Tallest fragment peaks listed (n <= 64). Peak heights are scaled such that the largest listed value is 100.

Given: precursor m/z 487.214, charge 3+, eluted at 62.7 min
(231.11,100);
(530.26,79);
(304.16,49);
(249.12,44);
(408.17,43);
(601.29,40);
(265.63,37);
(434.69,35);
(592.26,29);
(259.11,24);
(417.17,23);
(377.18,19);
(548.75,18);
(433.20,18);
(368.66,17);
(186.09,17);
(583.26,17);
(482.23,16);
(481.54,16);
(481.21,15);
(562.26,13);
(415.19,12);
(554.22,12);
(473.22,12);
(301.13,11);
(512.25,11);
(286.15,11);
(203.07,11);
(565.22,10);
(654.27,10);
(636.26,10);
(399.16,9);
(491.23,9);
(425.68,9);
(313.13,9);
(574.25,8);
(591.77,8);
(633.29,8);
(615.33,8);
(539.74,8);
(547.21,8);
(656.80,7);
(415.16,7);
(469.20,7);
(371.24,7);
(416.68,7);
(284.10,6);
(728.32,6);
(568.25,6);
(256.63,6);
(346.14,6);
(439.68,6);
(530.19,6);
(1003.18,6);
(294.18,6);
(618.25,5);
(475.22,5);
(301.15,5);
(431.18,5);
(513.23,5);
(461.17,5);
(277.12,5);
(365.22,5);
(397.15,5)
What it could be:
1. EFSDIDKAPEER, carrying an aluminium ion in place of three protons (+23.958 Da) at an undetermined site (0.90)
Protein: Elongation factor Tu (tuf, Q8KAH0)
Position in protein: 46-57
Protein's organism: Chlorobaculum tepidum
Measured neutral mass: 1458.620 Da
Matched peaks: 304.16 (y2) | 433.20 (y3) | 530.26 (y4) | 265.63 (y4++) | 601.29 (y5) | 301.15 (y5++) | 434.69 (y7++) | 491.23 (y8++) | 548.75 (y9++) | 277.12 (b2) | 592.26 (b5) | 286.15 (y2-H2O) | 415.19 (y3-H2O) | 513.23 (y4-NH3) | 256.63 (y4-H2O++) | 425.68 (y7-H2O++) | 482.23 (y8-H2O++) | 539.74 (y9-H2O++) | 583.26 (y10-H2O++) | 656.80 (y11-H2O++) | 259.11 (b2-H2O) | 346.14 (b3-H2O) | 461.17 (b4-H2O) | 574.25 (b5-H2O) | 249.12 (a2) | 481.21 (precursor-H2O+++) | 203.07 (internal SD) | 481.54 (precursor-H2O+++ iso1)

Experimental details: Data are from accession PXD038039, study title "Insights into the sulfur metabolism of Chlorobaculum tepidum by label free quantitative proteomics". The sample is from Chlorobaculum tepidum TLS. Recorded for this sample: material: whole cell lysate; time: 40 hours post incubation. The proteins had been digested by trypsin. Method used for fragmentation: HCD.